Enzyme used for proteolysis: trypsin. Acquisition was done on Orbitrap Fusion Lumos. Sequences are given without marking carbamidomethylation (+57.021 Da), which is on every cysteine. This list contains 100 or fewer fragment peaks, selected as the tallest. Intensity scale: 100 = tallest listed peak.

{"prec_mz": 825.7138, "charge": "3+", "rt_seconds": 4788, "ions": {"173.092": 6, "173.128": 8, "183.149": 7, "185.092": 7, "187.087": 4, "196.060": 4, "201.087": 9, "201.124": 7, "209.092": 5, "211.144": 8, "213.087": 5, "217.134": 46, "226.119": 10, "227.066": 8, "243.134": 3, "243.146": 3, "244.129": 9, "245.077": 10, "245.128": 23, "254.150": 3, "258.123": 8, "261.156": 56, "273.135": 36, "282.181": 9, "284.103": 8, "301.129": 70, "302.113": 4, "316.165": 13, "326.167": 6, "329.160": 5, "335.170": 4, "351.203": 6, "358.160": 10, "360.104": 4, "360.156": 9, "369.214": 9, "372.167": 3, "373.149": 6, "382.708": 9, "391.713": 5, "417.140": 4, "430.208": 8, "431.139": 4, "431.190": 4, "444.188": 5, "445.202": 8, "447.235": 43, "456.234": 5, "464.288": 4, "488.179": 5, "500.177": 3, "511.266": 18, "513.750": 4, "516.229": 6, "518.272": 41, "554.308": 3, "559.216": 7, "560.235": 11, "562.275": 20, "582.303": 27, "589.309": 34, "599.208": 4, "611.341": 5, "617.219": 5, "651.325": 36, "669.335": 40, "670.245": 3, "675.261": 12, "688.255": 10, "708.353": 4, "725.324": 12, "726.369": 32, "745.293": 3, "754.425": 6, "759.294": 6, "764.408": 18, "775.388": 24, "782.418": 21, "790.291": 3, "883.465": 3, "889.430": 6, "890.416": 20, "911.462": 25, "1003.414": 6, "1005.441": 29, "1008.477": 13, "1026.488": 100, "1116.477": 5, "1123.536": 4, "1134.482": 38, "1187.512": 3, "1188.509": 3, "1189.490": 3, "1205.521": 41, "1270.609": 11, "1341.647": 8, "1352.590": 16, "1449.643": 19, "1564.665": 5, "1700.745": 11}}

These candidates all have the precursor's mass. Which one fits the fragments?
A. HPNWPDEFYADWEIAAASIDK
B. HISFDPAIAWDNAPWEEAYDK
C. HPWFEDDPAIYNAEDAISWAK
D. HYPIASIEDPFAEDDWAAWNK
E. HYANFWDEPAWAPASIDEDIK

Option D. Matches among the b and y ions: 0 for A, 1 for B, 1 for C, 29 for D and 2 for E.

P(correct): 99%
Assigned peaks: 261.16 (y2), 447.24 (y3), 518.27 (y4), 589.31 (y5), 775.39 (y6), 890.42 (y7), 1005.44 (y8), 1134.48 (y9), 1205.52 (y10), 1352.59 (y11), 1449.64 (y12), 725.32 (y12++), 1564.67 (y13), 301.13 (b2), 511.27 (b4), 582.30 (b5), 669.34 (b6), 335.17 (b6++), 782.42 (b7), 391.71 (b7++), 911.46 (b8), 456.23 (b8++), 1026.49 (b9), 513.75 (b9++), 1123.54 (b10), 562.28 (b10++), 1270.61 (b11), 1341.65 (b12), 1700.75 (b15), 243.15 (y2-H2O), 244.13 (y2-NH3), 430.21 (y3-NH3), 1116.48 (y9-H2O), 1187.51 (y10-H2O), 651.33 (b6-H2O), 326.17 (b6-H2O++), 764.41 (b7-H2O), 382.71 (b7-H2O++), 1008.48 (b9-H2O), 273.14 (a2), 554.31 (a5), 754.43 (a7), 883.47 (a8), 173.09 (internal-AE-CO), 173.13 (internal-SI-CO), 183.15 (internal-PI-CO), 185.09 (internal-DP-CO), 201.09 (internal-AE), 201.12 (internal-SI), 211.14 (internal-PI), 213.09 (internal-DP), 217.13 (internal-PF-CO), 227.07 (internal-ED-H2O), 243.13 (internal-IE), 245.08 (internal-ED), 245.13 (internal-PF), 258.12 (internal-WA), 282.18 (internal-PIA), 302.11 (internal-DW), 316.17 (internal-PFA), 329.16 (internal-WAA), 358.16 (internal-IED), 360.10 (internal-EDD), 360.16 (internal-DPF), 369.21 (internal-PIAS), 372.17 (internal-AWN), 373.15 (internal-DWA), 417.14 (internal-DDW), 431.14 (internal-AEDD), 431.19 (internal-DPFA), 444.19 (internal-DWAA), 488.18 (internal-DDWA), 560.24 (internal-PFAED), 611.34 (internal-PIASIE), 675.26 (internal-PFAEDD), 1188.51 (y10-H2O isotope)